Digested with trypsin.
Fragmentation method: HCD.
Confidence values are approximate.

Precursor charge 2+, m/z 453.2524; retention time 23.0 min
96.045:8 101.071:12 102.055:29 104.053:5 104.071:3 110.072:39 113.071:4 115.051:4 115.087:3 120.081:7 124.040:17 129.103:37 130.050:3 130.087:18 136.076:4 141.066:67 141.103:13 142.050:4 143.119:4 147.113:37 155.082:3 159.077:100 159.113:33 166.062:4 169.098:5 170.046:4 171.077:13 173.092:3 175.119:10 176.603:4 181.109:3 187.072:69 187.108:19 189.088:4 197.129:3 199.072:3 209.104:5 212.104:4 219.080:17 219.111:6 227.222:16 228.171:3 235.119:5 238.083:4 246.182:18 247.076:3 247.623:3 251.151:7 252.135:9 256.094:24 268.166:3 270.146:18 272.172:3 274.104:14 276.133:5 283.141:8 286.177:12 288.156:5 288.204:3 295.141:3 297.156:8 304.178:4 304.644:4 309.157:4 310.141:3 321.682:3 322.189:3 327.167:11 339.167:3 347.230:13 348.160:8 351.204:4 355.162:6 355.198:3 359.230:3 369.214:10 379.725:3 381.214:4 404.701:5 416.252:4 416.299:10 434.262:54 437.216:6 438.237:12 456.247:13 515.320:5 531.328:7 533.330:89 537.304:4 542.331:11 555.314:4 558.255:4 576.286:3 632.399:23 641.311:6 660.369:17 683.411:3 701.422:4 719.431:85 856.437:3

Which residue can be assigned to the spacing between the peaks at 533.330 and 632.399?
The difference is 99.069, which corresponds to valine (V), residue mass 99.068.

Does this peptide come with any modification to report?
Nope.

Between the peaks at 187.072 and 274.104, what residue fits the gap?
The observed gap, 87.032, agrees with the residue mass of serine (S), 87.032.

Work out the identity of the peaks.
147.113 [y1 +K], 246.182 [y2 +V], 347.230 [y3 +T], 434.262 [y4 +S], 533.330 [y5 +V], 632.399 [y6 +V], 719.431 [y7 +S], 187.072 [b2 +GE], 274.104 [b3 +S], 129.103 [y1-H2O], 130.087 [y1-NH3], 228.171 [y2-H2O], 416.252 [y4-H2O], 515.320 [y5-H2O], 701.422 [y7-H2O], 256.094 [b3-H2O], 355.162 [b4-H2O], 159.077 [a2], 159.113 [SV-CO internal], 169.098 [SV-H2O internal], 171.077 [ST-H2O internal], 187.108 [SV internal], 189.088 [ST internal], 268.166 [SVV-H2O internal], 270.146 [VST-H2O internal], 286.177 [SVV internal], 288.156 [VST internal], 102.055 [imm. E]

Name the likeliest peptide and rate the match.
GESVVSTVK [almost certain]

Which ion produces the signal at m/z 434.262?
m/z 434.262 is identified as y4, representing the last 4 residues (STVK), charge 1+.

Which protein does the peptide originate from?
Vitellogenin 3, phosvitinless isoform X1 (vtg3, A0AC58GPD5), residues 223 to 231.

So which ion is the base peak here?
m/z 159.077 corresponds to a2, i.e. the first 2 residues (GE), charge 1+, minus CO.

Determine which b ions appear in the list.
b2 and b3.